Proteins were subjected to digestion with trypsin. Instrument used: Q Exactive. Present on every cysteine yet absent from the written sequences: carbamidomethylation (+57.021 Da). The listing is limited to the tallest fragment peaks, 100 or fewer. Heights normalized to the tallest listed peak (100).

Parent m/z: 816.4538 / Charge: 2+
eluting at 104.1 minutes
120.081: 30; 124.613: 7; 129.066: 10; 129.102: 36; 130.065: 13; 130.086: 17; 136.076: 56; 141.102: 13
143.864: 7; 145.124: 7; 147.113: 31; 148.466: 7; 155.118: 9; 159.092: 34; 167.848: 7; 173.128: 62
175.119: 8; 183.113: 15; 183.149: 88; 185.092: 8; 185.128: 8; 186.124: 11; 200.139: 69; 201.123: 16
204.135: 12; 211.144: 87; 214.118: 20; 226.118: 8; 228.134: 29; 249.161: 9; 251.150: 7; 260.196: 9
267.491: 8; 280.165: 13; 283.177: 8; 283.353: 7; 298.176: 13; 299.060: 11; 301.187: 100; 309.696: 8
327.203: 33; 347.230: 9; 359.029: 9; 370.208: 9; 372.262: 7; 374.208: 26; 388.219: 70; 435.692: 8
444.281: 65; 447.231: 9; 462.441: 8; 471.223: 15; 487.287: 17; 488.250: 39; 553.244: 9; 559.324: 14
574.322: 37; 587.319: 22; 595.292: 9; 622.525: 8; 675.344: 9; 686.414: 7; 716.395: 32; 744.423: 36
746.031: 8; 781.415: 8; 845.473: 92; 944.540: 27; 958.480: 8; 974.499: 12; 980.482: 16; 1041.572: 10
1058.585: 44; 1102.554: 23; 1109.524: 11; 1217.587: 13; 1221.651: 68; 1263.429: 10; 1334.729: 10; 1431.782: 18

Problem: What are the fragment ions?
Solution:
| m/z | ion |
|---|---|
| 147.113 | y1 +K |
| 204.135 | y2 +G |
| 301.187 | y3 +P |
| 388.219 | y4 +S |
| 487.287 | y5 +V |
| 744.423 | y8 +GLS |
| 845.473 | y9 +T |
| 944.540 | y10 +V |
| 1221.651 | y12 +YN |
| 1334.729 | y13 +L |
| 1431.782 | y14 +P |
| 716.395 | y14^2 |
| 201.123 | b2 +SI |
| 298.176 | b3 +P |
| 574.322 | b5 +LY |
| 1058.585 | b10 |
| 129.102 | y1-H2O |
| 130.086 | y1-NH3 |
| 186.124 | y2-H2O |
| 283.177 | y3-H2O |
| 370.208 | y4-H2O |
| 183.113 | b2-H2O |
| 280.165 | b3-H2O |
| 173.128 | a2 |
| 183.149 | internal IP-CO |
| 185.092 | internal SP |
| 211.144 | internal IP |
| 214.118 | internal NV |
| 374.208 | internal PLY |
| 488.250 | internal PLYN |
| 587.319 | internal PLYNV |
| 136.076 | Y immonium |

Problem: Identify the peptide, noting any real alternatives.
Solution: SIPLYNVTGLSVSPGK
Certainty: 0.99
Apparently also in the isolation window: EDYIEFASLDGTNR/2 at m/z 815.37, with y1 175.119, y4 447.231, y6 675.344, y9 980.482, y10 1109.524